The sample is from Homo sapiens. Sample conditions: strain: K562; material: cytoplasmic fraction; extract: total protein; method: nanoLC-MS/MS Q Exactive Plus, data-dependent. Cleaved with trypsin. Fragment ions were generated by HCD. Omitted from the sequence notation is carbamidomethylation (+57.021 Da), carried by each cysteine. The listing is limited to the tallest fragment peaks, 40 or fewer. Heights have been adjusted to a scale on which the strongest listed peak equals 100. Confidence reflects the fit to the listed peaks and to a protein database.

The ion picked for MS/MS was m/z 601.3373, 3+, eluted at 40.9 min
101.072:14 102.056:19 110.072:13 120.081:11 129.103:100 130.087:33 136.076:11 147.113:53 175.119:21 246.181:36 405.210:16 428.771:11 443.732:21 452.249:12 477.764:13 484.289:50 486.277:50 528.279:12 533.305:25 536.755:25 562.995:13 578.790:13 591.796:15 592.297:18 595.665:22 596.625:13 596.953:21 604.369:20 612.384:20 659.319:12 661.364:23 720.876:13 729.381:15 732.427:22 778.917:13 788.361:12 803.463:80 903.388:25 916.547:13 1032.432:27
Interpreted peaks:
101.07 → imm Q
129.10 → y1-18
130.09 → y1-17
147.11 → y1
246.18 → y2
443.73 → b7^2+
484.29 → b4
563.00 → y15^3+
595.67 → parent-17^3+
604.37 → y6
612.38 → b5
729.38 → b13^2+
732.43 → y7
778.92 → b14^2+
803.46 → y8
916.55 → y9
First choice: DRVIKNCIAQTSAVVK
Assignment confidence: 99%
Also possible: none
Modified residues: only the fixed ones | Formula: C76H136N24O24S | Error: +1.1 ppm | Explained intensity: 55% | Protein: Protein MIX23 (MIX23, Q4VC31) | Taxon: Homo sapiens | Observed mass: 1800.990 Da | Order not fixed by the main ion series: R2-I4, N6-C7, T11-A13